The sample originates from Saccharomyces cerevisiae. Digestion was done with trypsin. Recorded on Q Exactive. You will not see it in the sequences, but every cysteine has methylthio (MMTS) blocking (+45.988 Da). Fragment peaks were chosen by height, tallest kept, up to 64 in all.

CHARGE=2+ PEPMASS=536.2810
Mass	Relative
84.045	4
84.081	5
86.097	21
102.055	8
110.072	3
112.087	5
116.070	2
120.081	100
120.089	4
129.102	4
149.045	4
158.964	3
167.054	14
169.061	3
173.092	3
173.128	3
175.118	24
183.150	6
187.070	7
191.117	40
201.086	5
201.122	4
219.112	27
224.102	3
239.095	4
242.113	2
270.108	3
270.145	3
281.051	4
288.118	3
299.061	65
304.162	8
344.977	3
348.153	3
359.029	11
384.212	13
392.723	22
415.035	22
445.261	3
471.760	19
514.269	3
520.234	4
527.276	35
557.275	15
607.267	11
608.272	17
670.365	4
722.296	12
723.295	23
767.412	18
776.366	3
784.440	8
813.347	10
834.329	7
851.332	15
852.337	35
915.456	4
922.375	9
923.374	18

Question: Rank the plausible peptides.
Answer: EGTPLENRR
Conf.: probable, 95%

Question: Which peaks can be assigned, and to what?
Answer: 527.276 (parent-H2O^2) | 175.118 (y(1)) | 392.723 (y(6)^2) | 86.097 (Imm-L/I) | 471.760 (y(8)^2) | 767.412 (y(6)-NH3) | 557.275 (y(4)-NH3) | 384.212 (y(6)-NH3^2) | 102.055 (a(1)) | 784.440 (y(6)) | 187.070 (b(2)) | 112.087 (Imm-R-NH3) | 670.365 (y(5)-NH3) | 84.045 (Imm-E-H2O) | 169.061 (b(2)-H2O) | 445.261 (y(3)) | 270.108 (b(3)-H2O) | 288.118 (b(3))
Another precursor seems to contribute: FAEDSSEER, charge 2, m/z 535.23; its peaks: 219.112 (b(2)) | 304.162 (y(2)) | 348.153 (b(3)) | 520.234 (y(4)) | 607.267 (y(5)) | 722.296 (y(6)) | 851.332 (y(7)) | 922.375 (y(8))